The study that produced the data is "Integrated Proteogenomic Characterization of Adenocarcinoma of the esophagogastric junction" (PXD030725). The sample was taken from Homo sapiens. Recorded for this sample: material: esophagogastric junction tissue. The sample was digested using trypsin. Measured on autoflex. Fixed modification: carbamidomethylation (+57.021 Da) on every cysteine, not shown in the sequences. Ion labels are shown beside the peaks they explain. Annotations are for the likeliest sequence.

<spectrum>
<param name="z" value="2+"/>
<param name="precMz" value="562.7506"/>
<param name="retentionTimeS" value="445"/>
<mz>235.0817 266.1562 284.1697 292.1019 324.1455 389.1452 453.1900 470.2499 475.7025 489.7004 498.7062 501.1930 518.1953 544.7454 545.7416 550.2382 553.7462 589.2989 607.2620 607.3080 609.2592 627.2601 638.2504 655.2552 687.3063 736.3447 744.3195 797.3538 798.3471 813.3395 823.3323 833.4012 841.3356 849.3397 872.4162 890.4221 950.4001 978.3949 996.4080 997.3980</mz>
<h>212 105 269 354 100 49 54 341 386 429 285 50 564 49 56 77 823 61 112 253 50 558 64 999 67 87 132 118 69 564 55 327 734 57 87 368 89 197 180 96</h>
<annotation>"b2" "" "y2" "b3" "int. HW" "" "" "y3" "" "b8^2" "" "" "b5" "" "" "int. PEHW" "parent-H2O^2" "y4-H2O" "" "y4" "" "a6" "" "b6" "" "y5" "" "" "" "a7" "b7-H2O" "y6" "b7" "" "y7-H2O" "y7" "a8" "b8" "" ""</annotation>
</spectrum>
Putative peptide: HN(-nh3)GPEHWHK
Est. probability: 75%
Alternative assignments: other (confidence 25%)
Observed mass: 1123.487 Da